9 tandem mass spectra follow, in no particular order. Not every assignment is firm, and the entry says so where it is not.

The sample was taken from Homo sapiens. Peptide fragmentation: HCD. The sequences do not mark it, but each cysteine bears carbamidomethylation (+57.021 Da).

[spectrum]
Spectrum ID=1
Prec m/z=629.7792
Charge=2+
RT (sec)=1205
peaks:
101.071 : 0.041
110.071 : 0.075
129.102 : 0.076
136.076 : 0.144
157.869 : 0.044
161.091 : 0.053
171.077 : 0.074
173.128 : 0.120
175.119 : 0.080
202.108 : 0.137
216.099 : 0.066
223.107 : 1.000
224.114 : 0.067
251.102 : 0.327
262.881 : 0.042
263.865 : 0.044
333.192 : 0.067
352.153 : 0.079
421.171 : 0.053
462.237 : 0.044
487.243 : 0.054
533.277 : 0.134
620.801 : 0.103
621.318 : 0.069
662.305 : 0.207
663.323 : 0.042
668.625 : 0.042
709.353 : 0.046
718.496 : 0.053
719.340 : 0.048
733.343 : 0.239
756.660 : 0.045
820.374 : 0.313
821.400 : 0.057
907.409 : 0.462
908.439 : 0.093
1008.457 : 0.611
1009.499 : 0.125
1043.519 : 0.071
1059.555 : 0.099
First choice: SYTSSAEAEASR (confidence 0.99)
Modified residues: none | Calculated monoisotopic mass: 1257.5473 Da | Protein: Apolipoprotein L3 (APOL3, O95236) | Protein positions: 243-254 | Order not fixed by the main ion series: S1-Y2, A10-S11
Fragment annotation: 136.076: Imm-Y; 175.119: y1+; 223.107: a2+; 251.102: b2+; 333.192: y3+; 352.153: b3+; 421.171: b4-H2O+; 462.237: y4+; 533.277: y5+; 662.305: y6+; 733.343: y7+; 820.374: y8+; 907.409: y9+; 1008.457: y10+

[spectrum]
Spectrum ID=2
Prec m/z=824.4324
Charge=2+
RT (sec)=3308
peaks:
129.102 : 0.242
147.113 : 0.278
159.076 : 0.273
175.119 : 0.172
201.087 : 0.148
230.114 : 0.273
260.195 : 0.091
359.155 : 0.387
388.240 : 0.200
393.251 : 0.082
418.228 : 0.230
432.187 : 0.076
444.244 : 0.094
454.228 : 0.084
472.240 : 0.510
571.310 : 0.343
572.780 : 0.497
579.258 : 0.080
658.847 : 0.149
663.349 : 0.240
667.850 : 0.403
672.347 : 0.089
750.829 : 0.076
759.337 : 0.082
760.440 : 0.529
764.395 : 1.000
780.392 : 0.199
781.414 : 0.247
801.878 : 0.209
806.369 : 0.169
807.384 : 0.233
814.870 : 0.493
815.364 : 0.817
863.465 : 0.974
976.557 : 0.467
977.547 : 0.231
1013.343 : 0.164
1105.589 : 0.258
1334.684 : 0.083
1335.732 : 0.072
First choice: (carb)-AAKTGAELVTCGSVLK (confidence 0.90)
Modified residues: carbamylation on the N-terminus | Calculated monoisotopic mass: 1646.8662 Da | Protein: Stromal cell-derived factor 2-like protein 1 (SDF2L1, Q9HCN8) | Protein positions: 28-43 | Order not fixed by the main ion series: A1-K3, T4-A6, C11-V14
Fragment annotation: 129.102: y1-H2O+; 147.113: y1+; 230.114: int. TGA; 260.195: y2+; 359.155: int. TGAE; 658.847: y13-H2O++; 663.349: y6+; 667.850: y13++; 764.395: y7+; 863.465: y8+; 976.557: y9+; 1105.589: y10+; 1334.684: y13+

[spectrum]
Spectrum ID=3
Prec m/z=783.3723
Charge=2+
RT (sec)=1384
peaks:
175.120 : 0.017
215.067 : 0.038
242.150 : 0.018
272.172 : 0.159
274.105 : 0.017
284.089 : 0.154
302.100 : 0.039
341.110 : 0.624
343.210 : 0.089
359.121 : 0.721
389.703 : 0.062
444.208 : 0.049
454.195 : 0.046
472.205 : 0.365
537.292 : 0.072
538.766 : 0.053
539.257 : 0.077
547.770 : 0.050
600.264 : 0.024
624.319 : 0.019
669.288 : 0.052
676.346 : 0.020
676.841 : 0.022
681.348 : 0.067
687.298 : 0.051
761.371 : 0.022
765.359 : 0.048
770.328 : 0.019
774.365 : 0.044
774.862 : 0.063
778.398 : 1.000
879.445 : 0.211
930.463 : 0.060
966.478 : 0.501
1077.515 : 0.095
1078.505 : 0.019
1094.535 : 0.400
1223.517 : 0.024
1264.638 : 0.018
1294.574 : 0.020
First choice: (ac)-GDSGIQSTPGSGHAPR (confidence 0.99)
Modified residues: acetylation on the N-terminus | Calculated monoisotopic mass: 1564.7230 Da | Protein: Palmitoyltransferase ZDHHC5 (ZDHHC5, Q9C0B5) | Protein positions: 567-582 | Order not fixed by the main ion series: G1-D2, G12-H13
Fragment annotation: 175.120: y1+; 215.067: b2+; 242.150: int. IQ; 272.172: y2+; 274.105: a3+; 284.089: b3-H2O+; 302.100: b3+; 341.110: b4-H2O+; 343.210: y3+; 359.121: b4+; 389.703: y8++; 444.208: a5+; 454.195: b5-H2O+; 472.205: b5+; 537.292: y5+; 538.766: y11-H2O++; 539.257: y11-NH3++; 547.770: y11++; 600.264: b6+; 624.319: y6+; 669.288: b7-H2O+; 676.346: y14++; 681.348: y7+; 687.298: b7+; 761.371: y8-NH3+; 770.328: b8-H2O+; 774.365: precursor-H2O++; 774.862: precursor-NH3++; 778.398: y8+; 879.445: y9+; 966.478: y10+; 1077.515: y11-NH3+; 1094.535: y11+; 1264.638: y13+; 1294.574: b14+

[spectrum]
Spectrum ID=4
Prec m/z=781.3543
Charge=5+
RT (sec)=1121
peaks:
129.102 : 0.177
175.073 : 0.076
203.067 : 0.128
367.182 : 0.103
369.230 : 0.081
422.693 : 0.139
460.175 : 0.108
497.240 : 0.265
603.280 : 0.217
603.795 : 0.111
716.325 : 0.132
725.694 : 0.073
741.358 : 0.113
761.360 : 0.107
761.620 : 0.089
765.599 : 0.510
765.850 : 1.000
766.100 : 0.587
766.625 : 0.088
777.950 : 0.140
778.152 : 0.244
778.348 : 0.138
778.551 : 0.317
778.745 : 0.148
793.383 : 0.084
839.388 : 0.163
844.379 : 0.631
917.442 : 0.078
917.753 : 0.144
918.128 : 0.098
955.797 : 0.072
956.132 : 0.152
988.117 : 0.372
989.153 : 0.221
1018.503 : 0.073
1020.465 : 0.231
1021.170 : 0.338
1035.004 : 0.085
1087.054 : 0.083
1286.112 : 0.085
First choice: SDEQKQQPPN(deam)SFSQQHSETQGAEKPDPESSHSPPR (confidence 0.30); alternatively SDEQKQQPPNSFSQQ(deam)HSETQGAEKPDPESSHSPPR (confidence 0.20); alternatively SDEQKQQPPNSFSQ(deam)QHSETQGAEKPDPESSHSPPR (confidence 0.20); alternatively SDEQKQQPPNSFSQQHSETQ(deam)GAEKPDPESSHSPPR (confidence 0.15)
Too few site-determining ions to place the modification firmly.
Fragment annotation (top candidate): 175.073: a2+; 203.067: b2+; 369.230: y3+; 422.693: b7++; 460.175: b4+; 497.240: y9++; 603.280: y11++; 716.325: b6+; 777.950: precursor-NH3^5; 778.152: precursor-NH3^5 iso1; 778.348: precursor-NH3^5 iso2; 778.551: precursor-NH3^5 iso3; 839.388: y23+++; 844.379: b7+; 988.117: y27+++; 1020.465: y28+++

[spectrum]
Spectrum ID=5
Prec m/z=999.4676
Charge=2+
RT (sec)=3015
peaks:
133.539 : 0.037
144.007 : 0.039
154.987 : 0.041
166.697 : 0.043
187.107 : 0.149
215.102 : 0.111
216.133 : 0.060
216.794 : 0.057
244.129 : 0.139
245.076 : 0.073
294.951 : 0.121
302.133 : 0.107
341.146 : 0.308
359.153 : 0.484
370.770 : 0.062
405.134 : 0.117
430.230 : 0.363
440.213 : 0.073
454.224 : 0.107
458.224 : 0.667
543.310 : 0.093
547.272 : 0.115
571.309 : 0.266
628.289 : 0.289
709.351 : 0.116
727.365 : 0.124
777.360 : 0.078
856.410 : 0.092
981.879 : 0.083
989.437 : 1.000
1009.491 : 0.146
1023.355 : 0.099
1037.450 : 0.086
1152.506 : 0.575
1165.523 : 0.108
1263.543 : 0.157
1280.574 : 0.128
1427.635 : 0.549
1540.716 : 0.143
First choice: DVSGVLFQYPDTEGKVED (confidence 0.99)
Modified residues: none | Calculated monoisotopic mass: 1996.9266 Da | Protein: Glycine dehydrogenase (decarboxylating), mitochondrial (GLDC, P23378) | Protein positions: 258-275 | Order not fixed by the main ion series: D1-V2, P10-D11, T12-E13, G14-D18
Fragment annotation: 187.107: a2+; 215.102: b2+; 244.129: int. VSG; 245.076: y2-H2O+; 302.133: b3+; 341.146: b4-H2O+; 359.153: b4+; 430.230: a5+; 440.213: b5-H2O+; 458.224: b5+; 543.310: a6+; 547.272: y5+; 571.309: b6+; 628.289: int. PDTEGK; 777.360: y7+; 989.437: y9+; 1009.491: b9+; 1152.506: y10+; 1263.543: y11-NH3+; 1280.574: y11+; 1427.635: y12+; 1540.716: y13+

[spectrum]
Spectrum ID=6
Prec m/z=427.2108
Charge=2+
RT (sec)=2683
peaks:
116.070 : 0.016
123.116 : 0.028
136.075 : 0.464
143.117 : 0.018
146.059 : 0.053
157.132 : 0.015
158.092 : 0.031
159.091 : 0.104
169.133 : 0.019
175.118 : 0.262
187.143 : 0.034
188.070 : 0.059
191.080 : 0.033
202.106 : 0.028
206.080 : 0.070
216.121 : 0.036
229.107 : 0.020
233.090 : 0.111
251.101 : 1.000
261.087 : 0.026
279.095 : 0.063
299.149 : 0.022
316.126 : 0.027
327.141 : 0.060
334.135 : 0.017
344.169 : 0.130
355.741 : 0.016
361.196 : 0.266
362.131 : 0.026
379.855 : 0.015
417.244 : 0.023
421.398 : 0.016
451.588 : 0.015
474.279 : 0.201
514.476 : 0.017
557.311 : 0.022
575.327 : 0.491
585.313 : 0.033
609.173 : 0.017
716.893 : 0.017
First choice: N(deam)YTLWR (confidence 0.98)
Modified residues: deamidation on N1 | Calculated monoisotopic mass: 852.4130 Da | Order not fixed by the main ion series: N1-Y2
Fragment annotation: 136.075: Imm-Y; 158.092: y1-NH3+; 159.091: Imm-W; 175.118: y1+; 251.101: a2+; 261.087: b2-H2O+; 279.095: b2+; 344.169: y2-NH3+; 361.196: y2+; 362.131: b3-H2O+; 474.279: y3+; 557.311: y4-H2O+; 575.327: y4+

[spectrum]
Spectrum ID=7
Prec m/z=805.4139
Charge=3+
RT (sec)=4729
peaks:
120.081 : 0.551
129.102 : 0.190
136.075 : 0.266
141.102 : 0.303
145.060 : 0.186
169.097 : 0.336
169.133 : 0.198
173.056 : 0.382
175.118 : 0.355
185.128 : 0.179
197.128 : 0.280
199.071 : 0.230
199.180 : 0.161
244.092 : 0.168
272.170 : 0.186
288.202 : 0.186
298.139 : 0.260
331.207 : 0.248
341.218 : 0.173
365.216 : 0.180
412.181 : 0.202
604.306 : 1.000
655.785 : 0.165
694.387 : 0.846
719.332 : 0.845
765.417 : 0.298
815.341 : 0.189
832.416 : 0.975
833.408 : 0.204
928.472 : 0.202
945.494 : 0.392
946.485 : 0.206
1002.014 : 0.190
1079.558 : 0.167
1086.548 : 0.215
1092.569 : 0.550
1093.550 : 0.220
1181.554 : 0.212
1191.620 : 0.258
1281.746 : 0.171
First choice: N(deam)GAPAPVSGEKDVVFLLDGSEGVR (confidence 0.90)
Modified residues: deamidation on N1 | Calculated monoisotopic mass: 2413.2125 Da | Protein: Collagen alpha-3(VI) chain (COL6A3, P12111) | Protein positions: 1018-1041 | Order not fixed by the main ion series: N1-G2, P4-A5, P6-V13, G19-E21, G22-V23
Fragment annotation: 120.081: Imm-F; 141.102: int. AP-CO; 145.060: a2+; 169.097: int. AP; 169.133: int. PV-CO; 173.056: b2+; 175.118: y1+; 197.128: int. PV; 244.092: b3+; 331.207: y3+; 365.216: int. PAPV; 412.181: b5+; 604.306: y6+; 719.332: y7+; 832.416: y8+; 928.472: y9-NH3+; 945.494: y9+; 1002.014: y19++; 1092.569: y10+; 1191.620: y11+

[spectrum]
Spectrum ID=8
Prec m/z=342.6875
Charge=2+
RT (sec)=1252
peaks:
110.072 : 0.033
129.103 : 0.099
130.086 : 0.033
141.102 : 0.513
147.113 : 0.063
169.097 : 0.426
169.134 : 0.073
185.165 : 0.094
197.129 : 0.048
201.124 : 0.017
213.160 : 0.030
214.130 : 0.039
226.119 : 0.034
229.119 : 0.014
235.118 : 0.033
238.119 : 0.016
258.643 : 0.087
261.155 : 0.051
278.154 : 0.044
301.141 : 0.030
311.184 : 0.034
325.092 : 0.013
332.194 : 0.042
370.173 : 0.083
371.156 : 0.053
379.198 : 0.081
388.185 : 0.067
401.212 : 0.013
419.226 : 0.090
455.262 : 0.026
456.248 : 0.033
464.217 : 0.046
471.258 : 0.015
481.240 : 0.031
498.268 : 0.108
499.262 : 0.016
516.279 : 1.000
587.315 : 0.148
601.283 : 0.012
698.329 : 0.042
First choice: PAPSANK (confidence 0.99)
Modified residues: none | Calculated monoisotopic mass: 683.3602 Da | Protein: Diphthamide biosynthesis protein 3 (DPH3, Q96FX2) | Protein positions: 71-77 | Order not fixed by the main ion series: none
Fragment annotation: 129.103: y1-H2O+; 130.086: y1-NH3+; 141.102: a2+; 147.113: y1+; 169.097: b2+; 258.643: y5++; 261.155: y2+; 332.194: y3+; 370.173: int. PSAN; 401.212: y4-H2O+; 419.226: y4+; 498.268: y5-H2O+; 516.279: y5+; 587.315: y6+

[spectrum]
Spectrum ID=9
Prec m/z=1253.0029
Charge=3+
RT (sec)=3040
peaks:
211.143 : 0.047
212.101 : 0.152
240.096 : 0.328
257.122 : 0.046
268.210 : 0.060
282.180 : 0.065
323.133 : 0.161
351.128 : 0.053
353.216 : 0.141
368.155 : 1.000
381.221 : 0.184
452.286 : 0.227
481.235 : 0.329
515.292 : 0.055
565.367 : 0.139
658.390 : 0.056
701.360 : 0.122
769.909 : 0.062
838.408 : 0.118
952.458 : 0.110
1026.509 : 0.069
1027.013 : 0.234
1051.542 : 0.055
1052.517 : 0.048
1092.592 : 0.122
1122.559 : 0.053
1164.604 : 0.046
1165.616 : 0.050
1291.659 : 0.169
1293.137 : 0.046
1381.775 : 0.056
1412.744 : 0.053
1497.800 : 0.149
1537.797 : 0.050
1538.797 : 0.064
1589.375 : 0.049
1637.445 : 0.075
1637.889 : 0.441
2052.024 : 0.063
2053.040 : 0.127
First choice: (carb)-QAQIPLAAVIKPFATIPSNESPLYLVNHGESGPVR (confidence 0.60)
Fragment annotation: 515.292: y5+; 701.360: y7+; 838.408: y8+; 952.458: y9+; 1026.509: y19++; 1051.542: y10+; 1164.604: y11+; 1165.616: y11+ iso1; 1537.797: y14+; 1538.797: y14+ iso1; 2052.024: y19+; 2053.040: y19+ iso1